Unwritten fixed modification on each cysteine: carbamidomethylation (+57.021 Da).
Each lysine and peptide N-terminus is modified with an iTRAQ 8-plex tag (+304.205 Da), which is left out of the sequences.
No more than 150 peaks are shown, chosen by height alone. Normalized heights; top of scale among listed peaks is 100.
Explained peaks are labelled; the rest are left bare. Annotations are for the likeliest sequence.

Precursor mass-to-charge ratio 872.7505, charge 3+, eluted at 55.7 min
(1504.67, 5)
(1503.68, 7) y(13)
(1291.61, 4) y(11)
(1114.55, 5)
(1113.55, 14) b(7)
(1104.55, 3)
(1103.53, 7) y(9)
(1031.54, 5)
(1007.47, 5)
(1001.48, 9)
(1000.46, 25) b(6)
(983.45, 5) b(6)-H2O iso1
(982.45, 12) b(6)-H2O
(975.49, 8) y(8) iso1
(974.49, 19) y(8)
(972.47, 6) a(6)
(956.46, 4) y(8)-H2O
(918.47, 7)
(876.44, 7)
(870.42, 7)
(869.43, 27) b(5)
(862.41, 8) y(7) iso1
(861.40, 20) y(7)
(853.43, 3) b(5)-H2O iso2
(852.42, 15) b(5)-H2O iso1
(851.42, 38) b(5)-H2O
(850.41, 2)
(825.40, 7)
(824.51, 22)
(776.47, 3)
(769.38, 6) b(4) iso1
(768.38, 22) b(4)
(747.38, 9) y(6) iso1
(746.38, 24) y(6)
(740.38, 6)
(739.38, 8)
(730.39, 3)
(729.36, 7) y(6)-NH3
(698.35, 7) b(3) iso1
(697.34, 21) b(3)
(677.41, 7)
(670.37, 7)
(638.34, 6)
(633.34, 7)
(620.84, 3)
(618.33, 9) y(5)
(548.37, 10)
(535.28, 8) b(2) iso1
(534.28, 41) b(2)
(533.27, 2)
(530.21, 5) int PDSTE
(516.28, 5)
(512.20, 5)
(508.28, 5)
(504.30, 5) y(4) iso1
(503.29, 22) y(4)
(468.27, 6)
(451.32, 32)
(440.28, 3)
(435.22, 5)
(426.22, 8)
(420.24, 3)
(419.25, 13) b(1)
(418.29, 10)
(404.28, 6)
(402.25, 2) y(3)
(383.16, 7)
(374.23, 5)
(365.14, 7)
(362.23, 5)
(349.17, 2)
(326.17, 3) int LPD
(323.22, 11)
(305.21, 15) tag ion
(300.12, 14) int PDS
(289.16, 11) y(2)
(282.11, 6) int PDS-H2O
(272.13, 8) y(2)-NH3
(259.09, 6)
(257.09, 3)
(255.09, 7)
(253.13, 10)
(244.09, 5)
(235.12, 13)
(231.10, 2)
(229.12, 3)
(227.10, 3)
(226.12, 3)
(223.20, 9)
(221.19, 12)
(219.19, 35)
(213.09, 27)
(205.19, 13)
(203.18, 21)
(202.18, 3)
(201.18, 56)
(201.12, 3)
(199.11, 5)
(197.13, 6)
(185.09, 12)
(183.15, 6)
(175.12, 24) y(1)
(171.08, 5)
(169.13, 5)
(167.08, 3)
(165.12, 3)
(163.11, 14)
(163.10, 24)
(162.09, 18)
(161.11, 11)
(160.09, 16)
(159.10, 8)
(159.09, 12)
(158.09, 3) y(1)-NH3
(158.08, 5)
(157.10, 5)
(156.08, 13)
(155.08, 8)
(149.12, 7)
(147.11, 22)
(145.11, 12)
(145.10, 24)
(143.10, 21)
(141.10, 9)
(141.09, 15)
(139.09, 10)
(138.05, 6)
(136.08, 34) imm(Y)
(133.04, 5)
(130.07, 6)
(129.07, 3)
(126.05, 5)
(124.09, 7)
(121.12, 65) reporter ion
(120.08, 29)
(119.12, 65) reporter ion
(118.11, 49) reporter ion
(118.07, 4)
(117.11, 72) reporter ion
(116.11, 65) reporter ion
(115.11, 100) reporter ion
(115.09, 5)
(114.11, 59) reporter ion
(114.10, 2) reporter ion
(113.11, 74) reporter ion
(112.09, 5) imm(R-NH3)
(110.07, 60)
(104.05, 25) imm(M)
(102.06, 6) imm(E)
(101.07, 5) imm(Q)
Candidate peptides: {"NDYATMLPDSTEIDQDTINR": "confident"}
Modifications: only the fixed ones
Molecular formula: C102[13C]7H174N29[15N]O42S
Share of listed intensity explained: 55%
Bond coverage: 17 of 19
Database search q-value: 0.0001
Measured neutral mass: 2615.230 Da
Order not fixed by the main ion series: P8-D9, S10-T11
Likely also present: WQQGNIFSCSVMHEALHNR/3 at m/z 873.42, with 426.22 y(3), 739.38 y(6), 876.44 y(7), 918.47 b(5), 1007.47 y(8)

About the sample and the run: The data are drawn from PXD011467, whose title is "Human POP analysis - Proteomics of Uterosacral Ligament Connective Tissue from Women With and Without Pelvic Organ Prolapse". The sample under study is from Homo sapiens. Sample details: material: uterosacral ligament connective tissue. Proteolytic enzyme: trypsin. For these measurements the instrument was Q Exactive.